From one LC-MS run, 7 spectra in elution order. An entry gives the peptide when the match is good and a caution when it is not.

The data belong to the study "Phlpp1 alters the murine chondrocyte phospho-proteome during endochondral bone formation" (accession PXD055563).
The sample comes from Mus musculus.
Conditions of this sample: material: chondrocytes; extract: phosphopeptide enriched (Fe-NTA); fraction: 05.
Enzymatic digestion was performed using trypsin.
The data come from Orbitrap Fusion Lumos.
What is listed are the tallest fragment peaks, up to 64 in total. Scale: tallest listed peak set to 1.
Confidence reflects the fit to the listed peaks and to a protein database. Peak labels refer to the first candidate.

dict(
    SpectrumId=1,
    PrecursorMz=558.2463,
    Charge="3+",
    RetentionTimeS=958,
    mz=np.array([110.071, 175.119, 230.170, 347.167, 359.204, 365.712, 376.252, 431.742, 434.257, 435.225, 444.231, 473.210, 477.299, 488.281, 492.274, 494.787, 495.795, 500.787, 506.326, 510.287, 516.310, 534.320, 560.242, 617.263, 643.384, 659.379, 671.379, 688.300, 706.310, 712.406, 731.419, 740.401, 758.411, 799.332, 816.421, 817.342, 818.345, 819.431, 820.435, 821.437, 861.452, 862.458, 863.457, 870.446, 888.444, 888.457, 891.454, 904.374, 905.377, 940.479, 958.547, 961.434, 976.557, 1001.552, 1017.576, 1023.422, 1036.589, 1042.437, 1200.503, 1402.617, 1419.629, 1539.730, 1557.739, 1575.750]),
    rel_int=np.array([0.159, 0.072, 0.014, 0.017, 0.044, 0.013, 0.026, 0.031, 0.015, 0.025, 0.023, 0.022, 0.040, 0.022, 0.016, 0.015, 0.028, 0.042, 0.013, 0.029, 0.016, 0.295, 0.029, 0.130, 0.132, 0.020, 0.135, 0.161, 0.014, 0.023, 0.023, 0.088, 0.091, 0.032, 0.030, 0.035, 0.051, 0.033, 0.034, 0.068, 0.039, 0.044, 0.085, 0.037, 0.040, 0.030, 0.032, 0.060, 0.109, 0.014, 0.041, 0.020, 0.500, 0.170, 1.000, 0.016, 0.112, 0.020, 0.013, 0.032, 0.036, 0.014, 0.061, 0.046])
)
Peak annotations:
* 175.119 = y1
* 347.167 = y3
* 376.252 = b1
* 477.299 = b2
* 534.320 = b3
* 671.379 = b4
* 758.411 = b5
* 444.231 = b6^2
* 473.210 = y5-H3PO4
* 560.242 = y6-H3PO4
* 617.263 = y7-H3PO4
* 688.300 = y8-H3PO4
* 817.342 = y9-H3PO4
* 904.374 = y10-H3PO4
* 516.310 = b3-H2O
* 740.401 = b5-H2O
* 435.225 = b6-H2O^2
* 940.479 = b7-H2O
* 506.326 = a3
* 643.384 = a4
* 110.071 = H immonium
Proposed peptide: (+304.21)-ATGHSEAGSGS(+79.97)GDR
Estimated confidence: 70%
Also possible: (+304.21)-ATGHSEAGS(+79.97)GSGDR (30%)
These differ only in where the modification sits.

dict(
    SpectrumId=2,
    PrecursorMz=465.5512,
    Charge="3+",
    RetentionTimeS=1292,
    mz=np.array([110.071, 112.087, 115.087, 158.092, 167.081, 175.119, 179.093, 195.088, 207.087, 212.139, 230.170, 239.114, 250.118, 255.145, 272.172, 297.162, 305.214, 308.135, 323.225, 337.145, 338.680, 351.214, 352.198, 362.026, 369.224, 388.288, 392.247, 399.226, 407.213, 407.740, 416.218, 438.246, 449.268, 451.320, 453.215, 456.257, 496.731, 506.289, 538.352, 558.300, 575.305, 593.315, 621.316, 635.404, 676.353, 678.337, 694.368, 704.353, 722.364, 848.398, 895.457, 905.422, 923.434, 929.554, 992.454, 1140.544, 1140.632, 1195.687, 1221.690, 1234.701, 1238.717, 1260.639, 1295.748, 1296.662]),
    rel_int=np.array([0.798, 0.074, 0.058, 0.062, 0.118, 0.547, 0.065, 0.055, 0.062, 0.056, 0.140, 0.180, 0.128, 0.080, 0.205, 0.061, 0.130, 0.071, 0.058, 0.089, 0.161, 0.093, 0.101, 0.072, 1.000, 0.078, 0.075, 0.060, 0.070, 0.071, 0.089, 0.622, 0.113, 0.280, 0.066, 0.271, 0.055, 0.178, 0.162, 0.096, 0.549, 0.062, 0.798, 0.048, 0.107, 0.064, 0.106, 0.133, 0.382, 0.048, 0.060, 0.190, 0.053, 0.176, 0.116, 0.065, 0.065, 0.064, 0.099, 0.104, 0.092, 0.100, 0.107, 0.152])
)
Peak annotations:
* 175.119 = y1
* 272.172 = y2
* 369.224 = y3
* 337.145 = y5^2
* 392.247 = b1
* 449.268 = b2
* 506.289 = b3
* 621.316 = b4
* 722.364 = b5
* 158.092 = y1-NH3
* 255.145 = y2-NH3
* 351.214 = y3-H2O
* 352.198 = y3-NH3
* 438.246 = y4-H3PO4
* 575.305 = y5-H3PO4
* 676.353 = y6-H3PO4
* 338.680 = y6-H3PO4^2
* 848.398 = y8-H3PO4
* 905.422 = y9-H3PO4
* 453.215 = y9-H3PO4^2
* 704.353 = b5-H2O
* 694.368 = a5
* 239.114 = int(TH)
* 110.071 = H immonium
* 112.087 = R-NH3 immonium
* 305.214 = cleaved tag
Proposed peptide: (+304.21)-SGGDTHS(+79.97)PPR
Estimated confidence: 98%
Also possible: none close
Modified residues: a TMTpro tag on the N-terminus and phosphorylation on S7; Precursor error: +0.4 ppm; Order not fixed by the main ion series: H6-S7

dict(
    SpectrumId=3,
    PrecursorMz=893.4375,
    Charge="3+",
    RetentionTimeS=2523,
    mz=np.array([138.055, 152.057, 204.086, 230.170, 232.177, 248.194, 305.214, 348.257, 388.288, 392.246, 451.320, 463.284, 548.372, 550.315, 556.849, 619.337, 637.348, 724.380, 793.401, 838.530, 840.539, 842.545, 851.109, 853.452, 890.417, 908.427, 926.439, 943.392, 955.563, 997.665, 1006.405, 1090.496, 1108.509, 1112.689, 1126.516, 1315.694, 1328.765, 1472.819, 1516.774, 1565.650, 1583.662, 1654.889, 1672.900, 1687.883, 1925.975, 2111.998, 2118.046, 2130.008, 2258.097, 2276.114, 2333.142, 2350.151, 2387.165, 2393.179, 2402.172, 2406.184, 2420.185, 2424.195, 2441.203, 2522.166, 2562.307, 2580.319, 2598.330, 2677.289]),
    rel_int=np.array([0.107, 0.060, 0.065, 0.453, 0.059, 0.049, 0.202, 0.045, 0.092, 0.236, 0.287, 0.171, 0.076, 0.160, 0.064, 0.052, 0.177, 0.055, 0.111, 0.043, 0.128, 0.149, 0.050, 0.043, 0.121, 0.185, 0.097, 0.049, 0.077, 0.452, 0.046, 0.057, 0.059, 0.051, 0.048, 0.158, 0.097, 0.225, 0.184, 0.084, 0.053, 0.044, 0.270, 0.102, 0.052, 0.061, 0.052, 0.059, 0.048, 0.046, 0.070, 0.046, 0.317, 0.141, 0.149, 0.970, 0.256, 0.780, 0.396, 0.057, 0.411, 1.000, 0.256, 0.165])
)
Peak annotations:
* 451.320 = y1
* 997.665 = y3
* 1112.689 = y4
* 556.849 = y4^2
* 1328.765 = y6
* 1472.819 = y8
* 1672.900 = y10
* 1108.509 = y15^2
* 392.246 = b1
* 463.284 = b2
* 550.315 = b3
* 637.348 = b4
* 724.380 = b5
* 1006.405 = b7
* 1654.889 = y10-H2O
* 2118.046 = y15-H3PO4
* 619.337 = b4-H2O
* 793.401 = b6-H3PO4
* 908.427 = b7-H3PO4
* 1583.662 = b14-H3PO4
* 2130.008 = b16-H3PO4
* 305.214 = cleaved tag
Proposed peptide: (+304.21)-SASSSS(+79.97)DAEGSSEDNK(+304.21)K(+304.21)
Estimated confidence: 80%
Also possible: (+304.21)-SASSSSDAEGS(+79.97)SEDNK(+304.21)K(+304.21) (15%)
These differ only in where the modification sits.

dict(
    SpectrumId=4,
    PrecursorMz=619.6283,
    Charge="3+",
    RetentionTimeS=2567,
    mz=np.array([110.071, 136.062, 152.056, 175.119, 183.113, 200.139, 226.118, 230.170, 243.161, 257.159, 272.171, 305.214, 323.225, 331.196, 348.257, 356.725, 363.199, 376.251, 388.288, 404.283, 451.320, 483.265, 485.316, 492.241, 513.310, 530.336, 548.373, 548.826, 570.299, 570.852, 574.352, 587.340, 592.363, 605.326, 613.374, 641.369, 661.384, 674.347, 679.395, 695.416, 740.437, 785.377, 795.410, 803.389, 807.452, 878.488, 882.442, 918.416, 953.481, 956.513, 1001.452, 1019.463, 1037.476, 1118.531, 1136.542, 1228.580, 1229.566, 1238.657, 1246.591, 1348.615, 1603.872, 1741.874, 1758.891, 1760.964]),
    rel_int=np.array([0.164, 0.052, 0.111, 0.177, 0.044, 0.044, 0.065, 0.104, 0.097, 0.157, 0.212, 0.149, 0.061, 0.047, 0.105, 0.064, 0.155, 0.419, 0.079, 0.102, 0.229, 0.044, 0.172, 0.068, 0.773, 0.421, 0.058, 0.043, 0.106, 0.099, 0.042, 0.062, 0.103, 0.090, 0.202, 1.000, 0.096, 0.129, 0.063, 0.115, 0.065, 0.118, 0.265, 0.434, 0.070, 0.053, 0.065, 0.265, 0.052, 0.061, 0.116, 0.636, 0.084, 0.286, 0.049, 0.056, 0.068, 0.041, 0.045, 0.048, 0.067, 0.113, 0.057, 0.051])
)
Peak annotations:
* 175.119 = y1
* 363.199 = y3
* 492.241 = y4
* 605.326 = y5
* 376.251 = b1
* 513.310 = b2
* 257.159 = b2^2
* 641.369 = b3
* 740.437 = b4
* 956.513 = b6
* 674.347 = y6-H3PO4
* 803.389 = y7-H3PO4
* 918.416 = y8-H3PO4
* 1019.463 = y9-H3PO4
* 1118.531 = y10-H3PO4
* 1246.591 = y11-H3PO4
* 1348.615 = b9-NH3
* 348.257 = a1
* 485.316 = a2
* 613.374 = a3
* 110.071 = H immonium
* 305.214 = cleaved tag
Proposed peptide: (+304.21)-AHQVTDES(+79.97)LESTR
Estimated confidence: 99%
Also possible: none close
Modified residues: a TMTpro tag on the N-terminus and phosphorylation on S8; Precursor error: -0.4 ppm; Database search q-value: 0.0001; Order not fixed by the main ion series: T5-D6, E7-S8, S11-T12

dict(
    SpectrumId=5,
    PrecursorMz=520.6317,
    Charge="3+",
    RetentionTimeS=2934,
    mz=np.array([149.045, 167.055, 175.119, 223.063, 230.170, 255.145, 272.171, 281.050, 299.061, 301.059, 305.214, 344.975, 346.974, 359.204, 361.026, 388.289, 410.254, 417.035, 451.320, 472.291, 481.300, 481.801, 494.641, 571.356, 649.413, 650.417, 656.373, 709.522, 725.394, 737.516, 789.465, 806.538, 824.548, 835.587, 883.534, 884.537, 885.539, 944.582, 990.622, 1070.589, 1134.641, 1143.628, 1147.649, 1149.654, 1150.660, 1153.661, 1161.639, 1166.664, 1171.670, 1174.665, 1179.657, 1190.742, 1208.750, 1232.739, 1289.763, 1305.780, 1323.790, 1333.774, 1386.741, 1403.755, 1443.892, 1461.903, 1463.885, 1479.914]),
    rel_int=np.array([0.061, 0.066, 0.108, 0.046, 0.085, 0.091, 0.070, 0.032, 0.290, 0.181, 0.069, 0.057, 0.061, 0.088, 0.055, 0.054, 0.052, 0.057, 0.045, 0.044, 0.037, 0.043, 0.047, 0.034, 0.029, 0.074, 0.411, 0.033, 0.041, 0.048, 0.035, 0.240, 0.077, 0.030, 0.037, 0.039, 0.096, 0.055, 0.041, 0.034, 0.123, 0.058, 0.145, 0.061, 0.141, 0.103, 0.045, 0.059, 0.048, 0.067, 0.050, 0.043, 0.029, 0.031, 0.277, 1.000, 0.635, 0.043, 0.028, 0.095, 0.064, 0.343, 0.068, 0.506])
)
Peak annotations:
* 175.119 = y1
* 272.171 = y2
* 359.204 = y3
* 472.291 = y4
* 656.373 = y6
* 737.516 = b1
* 255.145 = y2-NH3
* 725.394 = y7-H3PO4
* 806.538 = b2-H3PO4
* 990.622 = b4-H3PO4
* 1070.589 = b4-H2O
* 1190.742 = b6-H3PO4
* 709.522 = a1
* 305.214 = cleaved tag
Proposed peptide: (+304.21)-K(+304.21)S(+79.97)PSISPR
Estimated confidence: 95%
Also possible: none close
Modified residues: a TMTpro tag on the N-terminus, a TMTpro tag on K1 and phosphorylation on S2; Precursor error: +0.2 ppm; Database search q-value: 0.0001; Order not fixed by the main ion series: P3-S4

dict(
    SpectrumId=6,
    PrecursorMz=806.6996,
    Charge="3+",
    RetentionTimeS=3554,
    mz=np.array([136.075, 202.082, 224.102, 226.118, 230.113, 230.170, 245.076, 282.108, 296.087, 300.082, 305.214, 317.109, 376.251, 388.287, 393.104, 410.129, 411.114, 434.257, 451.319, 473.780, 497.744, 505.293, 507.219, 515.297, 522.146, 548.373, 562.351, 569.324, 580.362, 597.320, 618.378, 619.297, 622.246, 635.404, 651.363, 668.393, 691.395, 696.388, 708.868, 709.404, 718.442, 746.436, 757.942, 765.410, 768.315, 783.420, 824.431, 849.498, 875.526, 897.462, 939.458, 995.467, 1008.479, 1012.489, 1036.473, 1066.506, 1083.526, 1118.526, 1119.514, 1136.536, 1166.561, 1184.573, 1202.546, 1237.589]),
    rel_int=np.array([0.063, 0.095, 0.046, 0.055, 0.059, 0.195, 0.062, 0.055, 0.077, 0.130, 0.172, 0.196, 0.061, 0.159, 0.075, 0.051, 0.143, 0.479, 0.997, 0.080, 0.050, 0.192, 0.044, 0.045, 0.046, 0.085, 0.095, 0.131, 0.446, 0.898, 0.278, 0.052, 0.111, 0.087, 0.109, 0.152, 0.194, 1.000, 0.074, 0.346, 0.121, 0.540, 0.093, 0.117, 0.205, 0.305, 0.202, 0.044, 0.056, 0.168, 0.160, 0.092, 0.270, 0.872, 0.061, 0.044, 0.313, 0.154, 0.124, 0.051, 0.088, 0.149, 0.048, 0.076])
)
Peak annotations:
* 451.319 = y1
* 580.362 = y2
* 709.404 = y3
* 824.431 = y4
* 939.458 = y5
* 434.257 = b1
* 597.320 = b2
* 696.388 = b3
* 783.420 = b4
* 897.462 = b5
* 1012.489 = b6
* 1083.526 = b7
* 1184.573 = b8
* 562.351 = y2-H2O
* 691.395 = y3-H2O
* 1008.479 = y6-H3PO4
* 1136.536 = y7-H3PO4
* 1237.589 = y8-H3PO4
* 619.297 = y8-H3PO4^2
* 765.410 = b4-H2O
* 995.467 = b6-NH3
* 1066.506 = b7-NH3
* 1166.561 = b8-H2O
* 569.324 = a2
* 668.393 = a3
* 202.082 = int(SN)
* 230.113 = int(TQ)
* 245.076 = int(DE)
* 317.109 = int(SND)
* 136.075 = Y immonium
* 305.214 = cleaved tag
Proposed peptide: (+304.21)-EYVSNDATQS(+79.97)DDEEK(+304.21)
Estimated confidence: 99%
Also possible: none close
Modified residues: a TMTpro tag on the N-terminus, phosphorylation on S10 and a TMTpro tag on K15; Precursor error: +0.0 ppm; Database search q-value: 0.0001; Order not fixed by the main ion series: Q9-S10

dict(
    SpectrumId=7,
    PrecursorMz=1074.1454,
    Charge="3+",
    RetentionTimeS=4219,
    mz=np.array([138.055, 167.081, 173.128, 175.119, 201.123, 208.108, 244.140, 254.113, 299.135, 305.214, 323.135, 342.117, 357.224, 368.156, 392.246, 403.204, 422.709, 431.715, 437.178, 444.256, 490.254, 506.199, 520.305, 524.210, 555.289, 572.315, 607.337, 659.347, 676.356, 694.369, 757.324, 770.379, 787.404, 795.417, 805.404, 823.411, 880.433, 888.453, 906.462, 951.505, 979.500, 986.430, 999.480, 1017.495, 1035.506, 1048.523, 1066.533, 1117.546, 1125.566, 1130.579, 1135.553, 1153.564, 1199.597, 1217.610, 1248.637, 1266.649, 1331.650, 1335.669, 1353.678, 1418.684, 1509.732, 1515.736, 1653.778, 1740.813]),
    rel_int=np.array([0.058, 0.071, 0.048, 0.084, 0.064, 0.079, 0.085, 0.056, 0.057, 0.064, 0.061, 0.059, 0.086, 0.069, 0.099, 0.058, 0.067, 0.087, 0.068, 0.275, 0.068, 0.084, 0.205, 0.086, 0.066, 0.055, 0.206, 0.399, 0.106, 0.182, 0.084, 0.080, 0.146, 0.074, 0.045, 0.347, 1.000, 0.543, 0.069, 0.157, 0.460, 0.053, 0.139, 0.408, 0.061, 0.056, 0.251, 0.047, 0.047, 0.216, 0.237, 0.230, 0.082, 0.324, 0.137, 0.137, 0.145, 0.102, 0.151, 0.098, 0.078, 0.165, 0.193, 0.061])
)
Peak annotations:
* 175.119 = y1
* 342.117 = y2
* 757.324 = y6
* 986.430 = y8
* 392.246 = b1
* 520.305 = b2
* 607.337 = b3
* 694.369 = b4
* 823.411 = b5
* 880.433 = b6
* 979.500 = b7
* 1066.533 = b8
* 1153.564 = b9
* 1266.649 = b10
* 1353.678 = b11
* 244.140 = y2-H3PO4
* 357.224 = y3-H3PO4
* 444.256 = y4-H3PO4
* 572.315 = y5-H3PO4
* 659.347 = y6-H3PO4
* 787.404 = y7-H3PO4
* 888.453 = y8-H3PO4
* 1017.495 = y9-H3PO4
* 1130.579 = y10-H3PO4
* 1217.610 = y11-H3PO4
* 1331.650 = y12-H3PO4
* 1418.684 = y13-H3PO4
* 1515.736 = y14-H3PO4
* 676.356 = b4-H2O
* 805.404 = b5-H2O
* 1048.523 = b8-H2O
* 1135.553 = b9-H2O
* 1248.637 = b10-H2O
* 1335.669 = b11-H2O
* 1509.732 = b13-H3PO4
* 795.417 = a5
* 951.505 = a7
* 1125.566 = a9
* 173.128 = int(SL-CO)
* 201.123 = int(SL)
* 299.135 = int(PSN)
* 305.214 = cleaved tag
Proposed peptide: (+304.21)-SQSSEGVSSLSSS(+79.97)PSNSLETQSQSLS(+79.97)R
Estimated confidence: 85%
Also possible: (+304.21)-SQSSEGVSSLSS(+79.97)SPSNSLETQSQSLS(+79.97)R (10%)
These differ only in where the modification sits.
Modified residues: a TMTpro tag on the N-terminus, phosphorylation on S13 and phosphorylation on S26; Precursor error: +0.0 ppm; Order not fixed by the main ion series: S12-E19, T20-Q21, S22-L25